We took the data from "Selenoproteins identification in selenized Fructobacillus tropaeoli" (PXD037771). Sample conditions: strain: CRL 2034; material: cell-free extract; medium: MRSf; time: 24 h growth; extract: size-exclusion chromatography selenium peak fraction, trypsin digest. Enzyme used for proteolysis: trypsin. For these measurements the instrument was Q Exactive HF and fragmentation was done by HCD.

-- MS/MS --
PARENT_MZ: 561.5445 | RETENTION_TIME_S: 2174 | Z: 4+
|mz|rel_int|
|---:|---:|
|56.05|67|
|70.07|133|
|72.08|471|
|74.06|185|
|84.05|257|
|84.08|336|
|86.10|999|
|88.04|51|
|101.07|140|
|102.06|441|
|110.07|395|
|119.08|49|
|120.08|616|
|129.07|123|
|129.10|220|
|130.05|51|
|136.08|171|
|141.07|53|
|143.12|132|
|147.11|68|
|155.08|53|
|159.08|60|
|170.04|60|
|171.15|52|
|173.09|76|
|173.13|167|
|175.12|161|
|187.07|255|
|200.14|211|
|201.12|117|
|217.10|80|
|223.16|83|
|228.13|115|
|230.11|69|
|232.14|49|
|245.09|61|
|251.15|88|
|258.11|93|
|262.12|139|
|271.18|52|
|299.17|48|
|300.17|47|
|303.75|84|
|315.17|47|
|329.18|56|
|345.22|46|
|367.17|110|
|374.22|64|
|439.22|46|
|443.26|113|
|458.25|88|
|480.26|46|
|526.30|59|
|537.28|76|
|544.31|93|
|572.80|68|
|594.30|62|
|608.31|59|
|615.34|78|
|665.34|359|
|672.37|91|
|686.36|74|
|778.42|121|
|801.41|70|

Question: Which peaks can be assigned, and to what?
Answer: 72.08: immonium V | 74.06: immonium T | 84.05: immonium E-H2O | 84.08: immonium K-NH3 | 86.10: immonium L/I | 101.07: immonium Q | 102.06: immonium E | 110.07: immonium H | 129.07: int. AG | 136.08: immonium Y | 155.08: int. TA-H2O | 159.08: int. GE-CO | 173.09: int. TA | 173.13: int. VT-CO | 175.12: y1 | 187.07: int. GE | 201.12: int. VT | 223.16: int. HI-CO | 228.13: int. GGI | 230.11: int. TQ | 251.15: int. HI | 258.11: int. AGE | 299.17: b6-H2O^2 | 315.17: int. TNV | 329.18: int. VTAG | 367.17: int. TQH | 374.22: y3 | 443.26: b4 | 458.25: y8^2 | 480.26: int. ITQH | 526.30: b5-H2O | 537.28: y4 | 544.31: b5 | 572.80: y10^2 | 608.31: y5 | 615.34: b6 | 665.34: y6 | 672.37: b7 | 686.36: y13^2 | 778.42: y7 | 801.41: b8

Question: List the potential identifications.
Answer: KTNVTAGEAGGITQHIGAYQAR 99%